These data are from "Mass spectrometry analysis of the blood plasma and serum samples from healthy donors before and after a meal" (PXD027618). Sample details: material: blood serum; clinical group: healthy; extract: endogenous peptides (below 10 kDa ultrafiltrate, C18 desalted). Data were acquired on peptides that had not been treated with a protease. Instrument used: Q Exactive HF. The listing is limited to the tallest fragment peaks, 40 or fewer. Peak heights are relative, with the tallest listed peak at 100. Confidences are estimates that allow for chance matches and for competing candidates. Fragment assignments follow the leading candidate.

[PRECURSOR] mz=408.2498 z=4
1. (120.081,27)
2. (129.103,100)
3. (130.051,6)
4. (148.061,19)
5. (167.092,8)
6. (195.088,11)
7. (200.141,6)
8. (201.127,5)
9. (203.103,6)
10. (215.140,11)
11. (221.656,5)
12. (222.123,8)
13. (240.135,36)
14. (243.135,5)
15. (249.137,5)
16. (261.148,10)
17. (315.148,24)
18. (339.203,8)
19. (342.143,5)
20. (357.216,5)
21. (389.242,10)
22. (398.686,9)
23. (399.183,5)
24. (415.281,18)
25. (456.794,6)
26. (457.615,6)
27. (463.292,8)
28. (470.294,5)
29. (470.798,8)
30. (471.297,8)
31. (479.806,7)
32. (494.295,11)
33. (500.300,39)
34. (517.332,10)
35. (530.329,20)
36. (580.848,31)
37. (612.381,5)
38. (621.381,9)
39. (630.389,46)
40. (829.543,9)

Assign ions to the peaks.
y1 +E 148.061
y2 +L 261.148
y3 +K 389.242
y4 +K 517.332
y7 +AKL 829.543
y7(2+) 415.281
y8(2+) +E 479.806
y9(2+) +T 530.329
y10(2+) +T 580.848
y11(2+) +V 630.389
y12(3+) +K 463.292
b2 +LE 243.135
b4 +KV 470.294
b11(2+) 621.381
y1-H2O 130.051
y4-NH3 500.300
y8-H2O(2+) 470.798
y8-NH3(2+) 471.297
b11-H2O(2+) 612.381
a2 215.140
internal-AK 200.141
internal-TT 203.103
internal-EKV-H2O 339.203
internal-EKV 357.216

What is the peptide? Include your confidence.
LEKVTTEAKLKKLE, probability 0.99

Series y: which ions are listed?
y1, y2, y3, y4, y7, y8, y9, y10, y11 and y12.

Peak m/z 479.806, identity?
The ion observed at m/z 479.806 is y8(2+). It represents the last 8 residues (EAKLKKLE), charge 2+.

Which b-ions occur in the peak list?
b2, b4 and b11.